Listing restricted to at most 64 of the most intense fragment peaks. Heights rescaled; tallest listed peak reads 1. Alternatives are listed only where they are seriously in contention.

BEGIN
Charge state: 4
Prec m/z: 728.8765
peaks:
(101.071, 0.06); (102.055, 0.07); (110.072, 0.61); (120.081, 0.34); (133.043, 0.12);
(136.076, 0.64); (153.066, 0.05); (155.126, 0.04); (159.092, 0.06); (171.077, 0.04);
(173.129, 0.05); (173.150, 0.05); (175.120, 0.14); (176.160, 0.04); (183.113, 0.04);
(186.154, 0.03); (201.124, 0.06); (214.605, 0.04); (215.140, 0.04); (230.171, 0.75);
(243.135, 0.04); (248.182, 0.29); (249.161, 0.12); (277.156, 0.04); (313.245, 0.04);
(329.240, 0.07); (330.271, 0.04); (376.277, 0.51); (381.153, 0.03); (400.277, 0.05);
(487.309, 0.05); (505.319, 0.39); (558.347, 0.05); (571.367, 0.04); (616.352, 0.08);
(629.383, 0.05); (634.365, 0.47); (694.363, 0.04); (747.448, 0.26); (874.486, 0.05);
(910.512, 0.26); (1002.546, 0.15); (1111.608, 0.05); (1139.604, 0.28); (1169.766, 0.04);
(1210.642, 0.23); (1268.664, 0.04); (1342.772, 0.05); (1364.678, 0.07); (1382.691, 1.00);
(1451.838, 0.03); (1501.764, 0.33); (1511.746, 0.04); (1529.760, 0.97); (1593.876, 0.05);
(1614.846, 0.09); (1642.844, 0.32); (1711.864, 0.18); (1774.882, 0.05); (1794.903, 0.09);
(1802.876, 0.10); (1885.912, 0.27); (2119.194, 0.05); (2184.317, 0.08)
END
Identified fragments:
ion	m/z
y1 +K[TMT6plex]	376.277
y2 +E	505.319
y3 +E	634.365
y4 +L	747.448
y5 +Y	910.512
b1 +[TMT6plex]-V	329.240
b2 +A	400.277
b4 +GT	558.347
b5 +A	629.383
b8 +SGT	874.486
b9 +Q	1002.546
b10 +H	1139.604
b11 +A	1210.642
b13 +GD	1382.691
b14 +F	1529.760
b15 +I	1642.844
b16 +C[Carbamidomethyl]	1802.876
y2-H2O	487.309
y3-H2O	616.352
b13-H2O	1364.678
b14-H2O	1511.746
b17-H2O	1885.912
a10	1111.608
a14	1501.764
a15	1614.846
a16	1774.882
int. TV-CO	173.129
int. TV-H2O	183.113
int. TV	201.124
int. LE-CO	215.140
int. LE	243.135
int. YL-CO	249.161
int. YL	277.156
int. HAGD	381.153
immonium Q	101.071
immonium E	102.055
immonium H	110.072
immonium F	120.081
immonium C(cam)	133.043
immonium Y	136.076
cleaved tag	230.171
Possible identities:
- [TMT6plex]-VAGTASGTQHAGDFIC[Carbamidomethyl]TVYLEEK[TMT6plex] (prob. 0.99)
Modifications: a TMT 6/10/11-plex tag on the N-terminus, carbamidomethylation on C16 and a TMT 6/10/11-plex tag on K23; Precursor error: -0.8 ppm; Bond coverage: 17 of 22; Source protein: Arf-GAP with Rho-GAP domain, ANK repeat and PH domain-containing protein 1 (ARAP1, Q96P48); Organism: Homo sapiens; Order not fixed by the main ion series: G3-T4, S6-T8, G12-D13, T17-V18

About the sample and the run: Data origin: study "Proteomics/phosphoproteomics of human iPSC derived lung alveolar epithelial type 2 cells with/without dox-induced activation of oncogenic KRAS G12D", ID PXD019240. Sample: Homo sapiens. Conditions of this sample: strain: iPSC line with NKX2-1 GFP and SFTPC tdTomato reporters; material: iPSC-derived alveolar epithelial type 2 cells; genotype: doxycycline-inducible KRAS G12D in AAVS1; extract: whole proteome; tmt mix: doxycycline vs vehicle. Enzyme: trypsin. The instrument was Q Exactive HF-X. Where isotope peaks gave a fragment's charge, it was converted to its singly charged m/z.